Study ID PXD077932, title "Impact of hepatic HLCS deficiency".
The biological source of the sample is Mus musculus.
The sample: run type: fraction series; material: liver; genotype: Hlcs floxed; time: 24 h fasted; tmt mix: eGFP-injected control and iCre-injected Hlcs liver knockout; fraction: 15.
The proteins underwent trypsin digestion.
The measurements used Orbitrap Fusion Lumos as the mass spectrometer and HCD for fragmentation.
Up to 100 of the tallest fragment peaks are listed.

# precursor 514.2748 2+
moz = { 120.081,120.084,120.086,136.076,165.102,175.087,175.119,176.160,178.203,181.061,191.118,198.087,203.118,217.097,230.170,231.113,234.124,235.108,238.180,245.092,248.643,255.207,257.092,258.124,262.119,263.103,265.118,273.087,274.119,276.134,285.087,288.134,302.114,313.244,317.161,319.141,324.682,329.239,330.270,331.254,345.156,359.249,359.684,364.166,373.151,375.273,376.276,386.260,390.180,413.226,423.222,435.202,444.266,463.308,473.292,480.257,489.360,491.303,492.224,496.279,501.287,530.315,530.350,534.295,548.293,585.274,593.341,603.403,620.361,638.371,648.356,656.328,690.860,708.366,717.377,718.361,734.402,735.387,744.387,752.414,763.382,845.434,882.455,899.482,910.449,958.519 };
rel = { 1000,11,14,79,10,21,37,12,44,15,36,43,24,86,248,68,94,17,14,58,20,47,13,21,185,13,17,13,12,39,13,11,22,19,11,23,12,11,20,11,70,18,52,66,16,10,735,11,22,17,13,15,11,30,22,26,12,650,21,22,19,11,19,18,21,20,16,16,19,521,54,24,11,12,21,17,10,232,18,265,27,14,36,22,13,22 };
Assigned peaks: 376.276 is y1, 491.303 is y2, 638.371 is y3, 752.414 is y4, 899.482 is y5, 276.134 is b3, 390.180 is b4, 359.249 is y1-NH3, 473.292 is y2-H2O, 620.361 is y3-H2O, 734.402 is y4-H2O, 735.387 is y4-NH3, 882.455 is y5-NH3, 258.124 is b3-H2O, 373.151 is b4-NH3, 234.124 is internal FN-CO, 235.108 is internal FD-CO, 262.119 is internal FN, 263.103 is internal FD, 120.081 is imm F, 230.170 is whole tag
Rank 1: GAFNFDK(tmt) 0.98
Modifications: a TMT 6/10/11-plex tag on K7
Chemical formula: C45[13C]4H71N10[15N]O13
Calculated monoisotopic mass: 1026.5337 Da
Precursor mass error: +1.3 ppm
Bond coverage: 5 of 6
Protein match: Dipeptidyl peptidase 3 (Dpp3, Q99KK7)
Taxon: Mus musculus
Stretches of unproven order: G1-A2